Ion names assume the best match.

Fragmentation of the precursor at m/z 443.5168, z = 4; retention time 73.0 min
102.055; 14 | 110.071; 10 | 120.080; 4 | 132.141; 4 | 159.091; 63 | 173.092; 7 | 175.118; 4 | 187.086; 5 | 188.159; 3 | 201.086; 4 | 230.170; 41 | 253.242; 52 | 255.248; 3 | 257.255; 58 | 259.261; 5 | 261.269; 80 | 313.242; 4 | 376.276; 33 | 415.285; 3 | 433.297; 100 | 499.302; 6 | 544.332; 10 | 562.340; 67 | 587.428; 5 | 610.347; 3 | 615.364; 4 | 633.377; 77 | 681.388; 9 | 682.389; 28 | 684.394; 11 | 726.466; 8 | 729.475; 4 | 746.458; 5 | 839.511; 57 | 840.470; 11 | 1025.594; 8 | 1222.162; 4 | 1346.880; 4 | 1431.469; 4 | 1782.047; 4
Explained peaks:
| m/z | ion |
|---|---|
| 376.276 | y1 +K[+229.1629] |
| 433.297 | y2 +G |
| 562.340 | y3 +E |
| 633.377 | y4 +A |
| 746.458 | y5 +I |
| 587.428 | b1 +[+229.1629]-K[+229.1629] |
| 839.511 | b3 +HD |
| 1025.594 | b4 +W |
| 415.285 | y2-H2O |
| 544.332 | y3-H2O |
| 615.364 | y4-H2O |
| 173.092 | int AE-CO |
| 201.086 | int AE |
| 102.055 | immonium E |
| 110.071 | immonium H |
| 159.091 | immonium W |
| 230.170 | tag ion |
Candidates, best first: {"[+229.1629]-K[+229.1629]HDWIAEGK[+229.1629]": 0.99}
Precursor mass error: -0.9 ppm; Intensity explained: 62%; Cleavages seen: 7 of 8; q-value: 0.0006; Source protein: Spectrin beta chain (MGAL_10B079156, A0A8B6DFL6)

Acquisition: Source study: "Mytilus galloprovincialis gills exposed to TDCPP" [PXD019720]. Sample source (organism): Mytilus galloprovincialis. Sample conditions: run type: fraction series; material: gills; mixed conditions: control, solvent control (acetone) and TDCPP 10 µg/L at 7 and 28 days; extract: high pH reversed-phase peptide fraction; fraction: fraction 6. Digestion of the proteins employed trypsin. Measured on LTQ Orbitrap Elite.